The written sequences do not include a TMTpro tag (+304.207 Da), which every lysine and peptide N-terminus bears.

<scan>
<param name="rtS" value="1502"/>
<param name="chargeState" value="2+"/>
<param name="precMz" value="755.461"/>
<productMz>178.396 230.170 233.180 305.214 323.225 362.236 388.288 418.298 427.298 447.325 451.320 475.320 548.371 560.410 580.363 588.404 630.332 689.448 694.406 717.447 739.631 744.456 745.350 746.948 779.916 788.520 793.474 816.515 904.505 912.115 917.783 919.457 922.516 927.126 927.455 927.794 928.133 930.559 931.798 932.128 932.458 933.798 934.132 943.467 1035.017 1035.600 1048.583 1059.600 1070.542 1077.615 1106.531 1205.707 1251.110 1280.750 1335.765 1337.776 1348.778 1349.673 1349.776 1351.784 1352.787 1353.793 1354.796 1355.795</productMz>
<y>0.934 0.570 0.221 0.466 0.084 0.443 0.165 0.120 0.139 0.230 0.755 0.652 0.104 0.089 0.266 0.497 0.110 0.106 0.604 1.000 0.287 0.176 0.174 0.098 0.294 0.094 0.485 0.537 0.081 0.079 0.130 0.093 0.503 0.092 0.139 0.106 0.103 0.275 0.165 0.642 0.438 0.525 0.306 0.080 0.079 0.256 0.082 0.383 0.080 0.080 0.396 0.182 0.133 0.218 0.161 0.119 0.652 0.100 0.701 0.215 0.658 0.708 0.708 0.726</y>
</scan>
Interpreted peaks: cleaved tag = 305.214; b1+ = 362.236; a2+ = 447.325; y1+ = 451.320; b2+ = 475.320; a3+ = 560.410; y2+ = 580.363; b3+ = 588.404; a4+ = 689.448; y3+ = 694.406; b4+ = 717.447; precursor-NH3++ = 746.948; a5+ = 788.520; y4+ = 793.474; b5+ = 816.515; y5-H2O+ = 904.505; y5+ = 922.516; b6+ = 930.559; y6+ = 1035.600; b7+ = 1059.600
Sequence: GLIEVNEK (almost certain, 99%)
Formula: C55[13C]14H118N12[15N]4O20 | Calculated mass: 1508.9059 Da | Share of listed intensity explained: 39% | Bond coverage: 7 of 7 | Protein's organism: Saccharomyces cerevisiae | Observed mass: 1508.907 Da | Order not shown by the fragments: none

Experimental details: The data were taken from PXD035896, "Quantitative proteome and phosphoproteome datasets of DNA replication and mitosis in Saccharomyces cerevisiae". The origin of the sample is Saccharomyces cerevisiae. For digestion, trypsin was used. For these spectra the fragmentation method was HCD.